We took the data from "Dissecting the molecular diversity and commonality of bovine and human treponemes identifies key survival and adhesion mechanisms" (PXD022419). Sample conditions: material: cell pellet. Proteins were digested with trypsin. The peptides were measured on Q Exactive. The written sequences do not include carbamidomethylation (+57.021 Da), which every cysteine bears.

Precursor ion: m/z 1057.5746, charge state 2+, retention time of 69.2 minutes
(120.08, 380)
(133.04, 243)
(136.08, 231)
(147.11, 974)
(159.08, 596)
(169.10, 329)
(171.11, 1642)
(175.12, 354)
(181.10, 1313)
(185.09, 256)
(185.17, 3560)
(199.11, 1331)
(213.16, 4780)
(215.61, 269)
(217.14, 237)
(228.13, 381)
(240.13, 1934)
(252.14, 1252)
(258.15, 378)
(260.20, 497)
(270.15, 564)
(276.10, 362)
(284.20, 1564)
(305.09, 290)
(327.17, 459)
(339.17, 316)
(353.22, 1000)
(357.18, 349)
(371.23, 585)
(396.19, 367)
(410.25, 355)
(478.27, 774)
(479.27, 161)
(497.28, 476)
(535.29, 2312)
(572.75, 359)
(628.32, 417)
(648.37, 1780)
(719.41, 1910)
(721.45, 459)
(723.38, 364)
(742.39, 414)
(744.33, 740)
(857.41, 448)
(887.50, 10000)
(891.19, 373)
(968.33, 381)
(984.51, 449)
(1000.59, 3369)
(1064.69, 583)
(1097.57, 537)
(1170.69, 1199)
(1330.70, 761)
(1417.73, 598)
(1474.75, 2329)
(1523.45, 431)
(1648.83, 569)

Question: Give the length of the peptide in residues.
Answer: A total of 22 residues.

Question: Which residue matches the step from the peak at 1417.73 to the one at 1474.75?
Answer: Subtraction gives 57.02, which matches the residue mass of glycine (G) (57.02).

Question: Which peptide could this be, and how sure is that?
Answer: IVASPTAGSCGILPAALGSMIK
P(correct): 99%

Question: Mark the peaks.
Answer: 147.11 y(1), 260.20 y(2), 478.27 y(4), 535.29 y(5), 648.37 y(6), 719.41 y(7), 887.50 y(9), 1000.59 y(10), 1170.69 y(12), 1330.70 y(13), 1417.73 y(14), 1474.75 y(15), 213.16 b(2), 284.20 b(3), 371.23 b(4), 353.22 b(4)-H2O, 185.17 a(2), 159.08 internal AS, 169.10 internal PA, 171.11 internal VA, 181.10 internal PT-H2O, 185.09 internal SP, 199.11 internal PT, 240.13 internal PAA, 252.14 internal PTA-H2O, 270.15 internal PTA, 305.09 internal GSC, 327.17 internal PTAG, 357.18 internal ASPT, 133.04 immonium C(cam)